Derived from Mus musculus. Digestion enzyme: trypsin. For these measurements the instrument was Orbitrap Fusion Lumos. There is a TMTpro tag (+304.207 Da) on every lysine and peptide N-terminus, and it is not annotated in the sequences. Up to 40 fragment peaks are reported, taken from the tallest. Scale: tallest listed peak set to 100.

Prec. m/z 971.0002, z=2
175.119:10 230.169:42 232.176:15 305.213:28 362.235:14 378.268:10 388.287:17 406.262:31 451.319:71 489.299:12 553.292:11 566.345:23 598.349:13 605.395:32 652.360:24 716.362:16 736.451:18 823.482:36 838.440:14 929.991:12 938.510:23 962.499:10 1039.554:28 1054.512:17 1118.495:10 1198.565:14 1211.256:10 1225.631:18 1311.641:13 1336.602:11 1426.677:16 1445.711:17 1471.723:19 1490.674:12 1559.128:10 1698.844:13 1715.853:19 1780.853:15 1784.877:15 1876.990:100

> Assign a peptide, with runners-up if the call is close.
TM(ox)YWTDSGLDK, probability 0.99

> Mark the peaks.
y1 451.32, y5 823.48, b1 406.26, y7 1039.55, cleaved tag 305.21, b3-CH4SO 652.36, y2 566.35, y6 938.51, y4 736.45, y8 1225.63, b6-CH4SO 1054.51, b10-CH4SO 1426.68, b3 716.36, b4-CH4SO 838.44, b8-CH4SO 1198.57, b10 1490.67, b2-CH4SO 489.30, b2 553.29, a1 378.27

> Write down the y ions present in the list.
y1, y2, y4, y5, y6, y7 and y8.

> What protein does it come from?
Nidogen-2 (Nid2, O88322), residues 1227 to 1237 (shared; other genes: 1).

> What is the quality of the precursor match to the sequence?
Calculation gives m/z 970.9996, hence an error of +0.6 ppm.

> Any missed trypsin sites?
None.